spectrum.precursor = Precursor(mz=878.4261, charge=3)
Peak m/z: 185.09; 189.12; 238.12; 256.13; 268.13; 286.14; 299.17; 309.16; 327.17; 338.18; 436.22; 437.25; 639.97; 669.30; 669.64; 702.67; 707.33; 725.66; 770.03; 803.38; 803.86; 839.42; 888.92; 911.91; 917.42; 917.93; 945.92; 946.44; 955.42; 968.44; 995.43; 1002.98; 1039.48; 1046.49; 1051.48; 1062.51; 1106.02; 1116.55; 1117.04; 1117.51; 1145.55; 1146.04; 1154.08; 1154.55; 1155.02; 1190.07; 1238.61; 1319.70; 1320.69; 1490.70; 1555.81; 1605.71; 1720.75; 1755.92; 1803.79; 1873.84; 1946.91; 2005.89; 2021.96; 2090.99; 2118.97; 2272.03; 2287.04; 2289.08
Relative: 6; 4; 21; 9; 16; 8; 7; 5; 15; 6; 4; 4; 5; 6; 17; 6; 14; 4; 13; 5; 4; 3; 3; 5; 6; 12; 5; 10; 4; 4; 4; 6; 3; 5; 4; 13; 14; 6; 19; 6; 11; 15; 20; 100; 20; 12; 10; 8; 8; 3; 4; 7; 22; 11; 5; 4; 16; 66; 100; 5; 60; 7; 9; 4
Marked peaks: y2 at 189.12 | y8 at 839.42 | y11 at 1154.55 | y20 at 2021.96 | b3 at 256.13 | b4 at 327.17 | y20-NH3^2+ at 1002.98 | y23-H2O at 2289.08 | b3-H2O at 238.12 | b4-H2O at 309.16 | b19-H2O^2+ at 888.92 | a4 at 299.17 | int(PST-H2O) at 268.13 | int(PST) at 286.14
Peptide: GTPAPSTPTSGSRPANSNNHGLDDLLG 0.60

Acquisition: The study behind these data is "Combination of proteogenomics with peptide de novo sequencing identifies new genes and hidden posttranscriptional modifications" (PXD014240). Taxon: Sordaria macrospora. The sample: strain: R19027 (wild type); genotype: wild type; genome: PRJNA391581; material: mycelium; time: 7 days; medium: BMM liquid medium; method: trypsin digestion, pH 8. The digestion used trypsin.